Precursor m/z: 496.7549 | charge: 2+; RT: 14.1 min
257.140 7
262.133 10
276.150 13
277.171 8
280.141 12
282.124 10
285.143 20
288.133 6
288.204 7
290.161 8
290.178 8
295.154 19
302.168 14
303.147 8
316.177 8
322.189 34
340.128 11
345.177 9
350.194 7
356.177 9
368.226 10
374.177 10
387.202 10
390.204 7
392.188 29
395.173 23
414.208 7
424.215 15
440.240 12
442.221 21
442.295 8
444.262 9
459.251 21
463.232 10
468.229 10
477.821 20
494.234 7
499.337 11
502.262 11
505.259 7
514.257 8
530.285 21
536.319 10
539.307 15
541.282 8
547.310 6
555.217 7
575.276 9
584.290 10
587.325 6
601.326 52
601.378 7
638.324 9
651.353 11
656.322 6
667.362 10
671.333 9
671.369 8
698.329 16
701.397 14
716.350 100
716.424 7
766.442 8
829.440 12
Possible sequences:
#1 YIDAAHFR [99%]
Mods: none
Molecular formula: C46H65N13O12
Mass error: +7.7 ppm
Explained intensity: 46%
Protein: DUF642 domain-containing protein (LOC123427110, A0A8I6WVS3)
Species: Hordeum vulgare
Fragment ions: 716.350 = y6 | 601.326 = y5 | 322.189 = y2 | 392.188 = b3 | 395.173 = int(DAAH) | 459.251 = y3 | 442.221 = y3-17 | 530.285 = y4 | 698.329 = y6-18 | 280.141 = int(AAH) | 829.440 = y7 | 584.290 = y5-17 | 374.177 = b3-18 | 463.232 = b4 | 356.177 = int(AHF) | 671.333 = b6 | 257.140 = y4-17^2+

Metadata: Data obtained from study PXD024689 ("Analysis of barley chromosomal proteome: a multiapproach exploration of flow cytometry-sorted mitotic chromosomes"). Sample origin: Hordeum vulgare. Conditions of this sample: strain: Morex. enzyme=trypsin. The instrument in this experiment was maXis.